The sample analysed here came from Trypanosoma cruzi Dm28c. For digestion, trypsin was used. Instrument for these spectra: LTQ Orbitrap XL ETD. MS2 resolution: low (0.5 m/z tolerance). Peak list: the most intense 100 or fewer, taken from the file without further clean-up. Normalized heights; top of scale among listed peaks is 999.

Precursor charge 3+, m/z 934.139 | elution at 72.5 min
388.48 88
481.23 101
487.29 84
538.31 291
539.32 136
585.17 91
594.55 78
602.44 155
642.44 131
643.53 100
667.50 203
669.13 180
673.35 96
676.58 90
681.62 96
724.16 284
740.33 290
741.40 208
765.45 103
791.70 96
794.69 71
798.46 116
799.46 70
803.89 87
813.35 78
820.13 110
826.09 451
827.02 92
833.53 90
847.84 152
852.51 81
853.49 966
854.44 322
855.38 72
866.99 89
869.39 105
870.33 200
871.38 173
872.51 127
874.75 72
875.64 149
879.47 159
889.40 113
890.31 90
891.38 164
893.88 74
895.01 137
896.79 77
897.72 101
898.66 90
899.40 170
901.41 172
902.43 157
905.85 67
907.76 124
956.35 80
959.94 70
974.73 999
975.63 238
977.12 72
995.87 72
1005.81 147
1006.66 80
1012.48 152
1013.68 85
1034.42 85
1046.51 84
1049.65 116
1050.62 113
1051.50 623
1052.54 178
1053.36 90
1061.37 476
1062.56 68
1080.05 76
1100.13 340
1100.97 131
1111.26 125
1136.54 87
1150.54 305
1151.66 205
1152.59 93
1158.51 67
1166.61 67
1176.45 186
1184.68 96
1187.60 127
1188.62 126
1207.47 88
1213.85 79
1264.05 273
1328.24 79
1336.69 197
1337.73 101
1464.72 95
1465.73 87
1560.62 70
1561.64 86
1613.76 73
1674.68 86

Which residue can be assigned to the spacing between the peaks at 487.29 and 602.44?
Difference 115.15, in line with aspartate (D) (residue mass 115.03).

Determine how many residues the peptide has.
The peptide has 25 residues.

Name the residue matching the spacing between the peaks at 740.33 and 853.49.
Peak-to-peak difference 113.16; matches leucine or isoleucine (L/I), residue mass 113.08.

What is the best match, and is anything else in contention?
IPDVEDAIPVSQSLWVDGNYDVLQK, 99%

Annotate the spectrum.
ion	m/z
y4	487.29
y5	602.44
b13-18^2+	667.50
b13^2+	676.58
b7	740.33
y6	765.45
b15^2+	826.09
b8	853.49
b8 isotope	854.44
b16^2+	875.64
y7	879.47
y17^2+	974.73
y9-17	1034.42
b10	1049.65
y9	1051.50
y9 isotope	1052.54
b20^2+	1100.13
b11	1136.54
y10	1150.54
y10 isotope	1151.66
y11	1336.69
y11 isotope	1337.73
b14	1464.72
b14 isotope	1465.73

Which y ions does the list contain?
y4, y5, y6, y7, y9, y10, y11 and y17.